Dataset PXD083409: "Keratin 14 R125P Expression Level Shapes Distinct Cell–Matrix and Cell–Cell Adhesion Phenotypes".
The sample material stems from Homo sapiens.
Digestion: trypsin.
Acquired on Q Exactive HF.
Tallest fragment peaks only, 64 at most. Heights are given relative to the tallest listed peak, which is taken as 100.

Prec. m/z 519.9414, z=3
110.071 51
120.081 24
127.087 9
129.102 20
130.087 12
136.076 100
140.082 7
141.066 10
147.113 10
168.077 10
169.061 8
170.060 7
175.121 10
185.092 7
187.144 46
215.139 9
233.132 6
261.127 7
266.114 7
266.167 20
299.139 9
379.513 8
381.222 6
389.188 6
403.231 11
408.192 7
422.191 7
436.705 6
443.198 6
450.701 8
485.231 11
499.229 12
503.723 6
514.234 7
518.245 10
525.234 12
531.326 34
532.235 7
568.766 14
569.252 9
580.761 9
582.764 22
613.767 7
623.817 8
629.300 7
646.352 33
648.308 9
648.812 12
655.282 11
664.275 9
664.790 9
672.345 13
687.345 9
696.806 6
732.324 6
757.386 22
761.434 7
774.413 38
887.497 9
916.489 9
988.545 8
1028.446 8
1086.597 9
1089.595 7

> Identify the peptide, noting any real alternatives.
TLPC(cam)GLTKTYTFR
Match confidence: 99%

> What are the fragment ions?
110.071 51 ?
120.081 24 F immonium
127.087 9 ?
129.102 20 ?
130.087 12 ?
136.076 100 Y immonium
140.082 7 ?
141.066 10 ?
147.113 10 ?
168.077 10 ?
169.061 8 ?
170.060 7 ?
175.121 10 y1
185.092 7 ?
187.144 46 a2
215.139 9 b2
233.132 6 ?
261.127 7 ?
266.114 7 ?
266.167 20 ?
299.139 9 ?
379.513 8 ?
381.222 6 ?
389.188 6 ?
403.231 11 ?
408.192 7 ?
422.191 7 ?
436.705 6 ?
443.198 6 ?
450.701 8 ?
485.231 11 ?
499.229 12 ?
503.723 6 ?
514.234 7 ?
518.245 10 ?
525.234 12 ?
531.326 34 ?
532.235 7 ?
568.766 14 ?
569.252 9 ?
580.761 9 ?
582.764 22 ?
613.767 7 ?
623.817 8 y10++
629.300 7 ?
646.352 33 ?
648.308 9 ?
648.812 12 ?
655.282 11 ?
664.275 9 ?
664.790 9 ?
672.345 13 y11++
687.345 9 y5
696.806 6 ?
732.324 6 ?
757.386 22 ?
761.434 7 ?
774.413 38 ?
887.497 9 ?
916.489 9 y7
988.545 8 ?
1028.446 8 ?
1086.597 9 y9
1089.595 7 ?